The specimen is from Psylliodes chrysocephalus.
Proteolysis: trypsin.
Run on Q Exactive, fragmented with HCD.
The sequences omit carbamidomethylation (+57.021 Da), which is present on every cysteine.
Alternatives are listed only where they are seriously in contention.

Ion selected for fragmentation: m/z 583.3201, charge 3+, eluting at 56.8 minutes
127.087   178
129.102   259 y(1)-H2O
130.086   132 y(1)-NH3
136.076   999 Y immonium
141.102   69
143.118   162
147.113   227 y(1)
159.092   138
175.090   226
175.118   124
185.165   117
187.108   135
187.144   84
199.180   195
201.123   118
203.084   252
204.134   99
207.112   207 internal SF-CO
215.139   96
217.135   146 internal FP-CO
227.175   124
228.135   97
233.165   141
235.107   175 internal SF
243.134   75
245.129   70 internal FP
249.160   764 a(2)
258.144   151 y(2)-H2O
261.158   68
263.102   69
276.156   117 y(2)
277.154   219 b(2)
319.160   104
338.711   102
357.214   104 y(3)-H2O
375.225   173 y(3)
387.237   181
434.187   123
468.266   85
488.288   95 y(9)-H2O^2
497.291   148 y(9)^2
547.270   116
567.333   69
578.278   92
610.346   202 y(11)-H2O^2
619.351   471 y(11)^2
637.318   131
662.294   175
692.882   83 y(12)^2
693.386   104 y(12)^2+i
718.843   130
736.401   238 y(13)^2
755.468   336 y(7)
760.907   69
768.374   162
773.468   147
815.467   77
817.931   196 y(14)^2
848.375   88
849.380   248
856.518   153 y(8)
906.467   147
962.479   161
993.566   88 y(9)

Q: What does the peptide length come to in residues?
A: 15 residues long.

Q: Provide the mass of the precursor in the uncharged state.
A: By the relation M = (m/z − 1.00728) × 3, M is 1746.938 Da.

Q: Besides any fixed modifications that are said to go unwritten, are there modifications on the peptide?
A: No reportable modification.

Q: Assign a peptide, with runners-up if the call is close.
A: {"IYSFPFHTPALVVEK": 0.99}

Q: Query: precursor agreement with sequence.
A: By calculation the m/z is 583.3188, which means an error of +2.3 ppm.

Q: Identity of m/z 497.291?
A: For m/z 497.291, the assignment is y(9)^2: the last 9 residues (HTPALVVEK), charge 2+.

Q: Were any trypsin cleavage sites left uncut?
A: It has none.